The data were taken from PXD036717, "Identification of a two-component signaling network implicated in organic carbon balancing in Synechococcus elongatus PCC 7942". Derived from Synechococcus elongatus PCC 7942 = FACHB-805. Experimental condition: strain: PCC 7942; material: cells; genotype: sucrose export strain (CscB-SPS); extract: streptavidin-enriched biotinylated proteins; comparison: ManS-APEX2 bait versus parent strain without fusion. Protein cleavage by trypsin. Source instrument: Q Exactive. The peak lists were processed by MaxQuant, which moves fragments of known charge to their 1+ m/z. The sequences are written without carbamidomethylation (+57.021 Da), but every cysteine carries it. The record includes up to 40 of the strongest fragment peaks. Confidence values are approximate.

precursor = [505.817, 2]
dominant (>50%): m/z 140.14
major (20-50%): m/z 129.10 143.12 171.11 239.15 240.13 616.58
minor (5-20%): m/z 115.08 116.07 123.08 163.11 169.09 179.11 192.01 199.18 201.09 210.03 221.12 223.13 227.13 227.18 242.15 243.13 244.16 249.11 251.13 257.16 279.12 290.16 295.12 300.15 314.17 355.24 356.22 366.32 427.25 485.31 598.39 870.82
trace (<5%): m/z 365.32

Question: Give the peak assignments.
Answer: 116.07 is y1, 244.16 is y2, 485.31 is y4, 598.39 is y5, 171.11 is b2, 300.15 is b3, 143.12 is a2, 314.17 is internal AEL, 355.24 is internal LIQ, 356.22 is internal ELL, 427.25 is internal AELL

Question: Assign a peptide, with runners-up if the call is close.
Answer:
#1 VAELLIQKP: almost certain

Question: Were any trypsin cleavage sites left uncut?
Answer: No site was missed.

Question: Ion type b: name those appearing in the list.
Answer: b2 and b3.

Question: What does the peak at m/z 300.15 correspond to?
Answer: m/z 300.15, ion b3, the first 3 residues (VAE), charge 1+.

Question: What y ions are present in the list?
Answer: y1, y2, y4 and y5.